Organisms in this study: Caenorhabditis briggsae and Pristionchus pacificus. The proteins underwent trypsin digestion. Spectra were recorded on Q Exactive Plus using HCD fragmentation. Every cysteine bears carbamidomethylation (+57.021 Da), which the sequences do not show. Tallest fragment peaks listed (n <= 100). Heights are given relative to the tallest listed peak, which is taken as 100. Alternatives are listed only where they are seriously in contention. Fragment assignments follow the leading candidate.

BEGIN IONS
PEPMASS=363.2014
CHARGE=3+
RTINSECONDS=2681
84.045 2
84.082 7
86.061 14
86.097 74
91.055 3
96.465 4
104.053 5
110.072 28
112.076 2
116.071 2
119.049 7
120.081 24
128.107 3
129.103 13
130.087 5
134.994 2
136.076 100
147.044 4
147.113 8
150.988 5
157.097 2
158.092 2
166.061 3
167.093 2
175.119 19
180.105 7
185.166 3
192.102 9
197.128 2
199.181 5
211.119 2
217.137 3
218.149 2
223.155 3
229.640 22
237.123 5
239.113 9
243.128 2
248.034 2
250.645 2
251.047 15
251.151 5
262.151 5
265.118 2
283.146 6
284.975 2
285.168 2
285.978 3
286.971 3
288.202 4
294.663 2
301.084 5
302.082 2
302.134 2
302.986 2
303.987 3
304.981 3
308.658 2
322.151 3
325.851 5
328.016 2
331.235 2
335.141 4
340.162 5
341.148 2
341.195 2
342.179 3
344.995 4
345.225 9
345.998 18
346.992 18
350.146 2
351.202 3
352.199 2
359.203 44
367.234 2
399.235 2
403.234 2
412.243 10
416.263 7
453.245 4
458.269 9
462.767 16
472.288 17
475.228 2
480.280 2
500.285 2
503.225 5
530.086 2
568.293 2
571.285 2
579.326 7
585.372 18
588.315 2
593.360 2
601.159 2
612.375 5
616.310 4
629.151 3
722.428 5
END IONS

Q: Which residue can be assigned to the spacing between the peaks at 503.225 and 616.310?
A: It works out to 113.085, which fits leucine or isoleucine (L/I) (residue mass 113.084).

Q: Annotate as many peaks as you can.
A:
ion	m/z
imm. L/I	86.097
imm. H	110.072
imm. Y	136.076
y1-NH3	158.092
y1	175.119
y3++	180.105
internal TH-CO	211.119
internal HL-CO	223.155
a2	237.123
internal TH	239.113
internal HL	251.151
y2	262.151
b2	265.118
b5++	308.658
internal TTH-H2O	322.151
internal TTH	340.162
y3-H2O	341.195
y3-NH3	342.179
internal THL	352.199
y3	359.203
y7-H2O++	403.234
y7++	412.243
internal TTHL	453.245
y8++	462.767
y4	472.288
a4	475.228
b4	503.225
y5	585.372
a5	588.315
b5	616.310
y6	722.428

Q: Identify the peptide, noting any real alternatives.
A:
1. YTTHLLPSR (prob. 99%)

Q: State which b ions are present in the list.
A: b2, b4 and b5.